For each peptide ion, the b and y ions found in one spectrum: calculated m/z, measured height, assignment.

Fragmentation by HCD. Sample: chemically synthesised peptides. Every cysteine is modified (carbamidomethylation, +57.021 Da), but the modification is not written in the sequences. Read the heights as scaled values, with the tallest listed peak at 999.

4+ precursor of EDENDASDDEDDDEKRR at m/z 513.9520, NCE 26
175.119/30 y(1)+
230.161/20 y(3)++
245.077/60 b(2)+
294.682/50 y(4)++
352.196/70 y(5)++
374.119/20 b(3)+
393.174/30 y(9)+++
409.709/130 y(6)++
431.516/30 y(10)+++
459.315/10 y(3)+
460.527/70 y(11)+++
467.223/240 y(7)++
484.206/10 y(12)+++
488.162/60 b(4)+
531.744/280 y(8)++
588.358/20 y(4)+
589.258/579 y(9)++
603.189/430 b(5)+
646.771/609 y(10)++
674.226/70 b(6)+
690.287/999 y(11)++
703.385/20 y(5)+
725.806/70 y(12)++

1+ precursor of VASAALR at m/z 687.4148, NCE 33
171.113/90 b(2)+
175.119/999 y(1)+
258.145/160 b(3)+
288.203/80 y(2)+
329.182/160 b(4)+
359.240/50 y(3)+
400.219/340 b(5)+
513.303/120 b(6)+
517.309/50 y(5)+

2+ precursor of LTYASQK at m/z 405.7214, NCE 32
147.113/230 y(1)+
215.139/260 b(2)+
275.171/180 y(2)+
298.656/10 y(5)++
362.203/609 y(3)+
433.241/579 y(4)+
596.304/999 y(5)+
697.352/609 y(6)+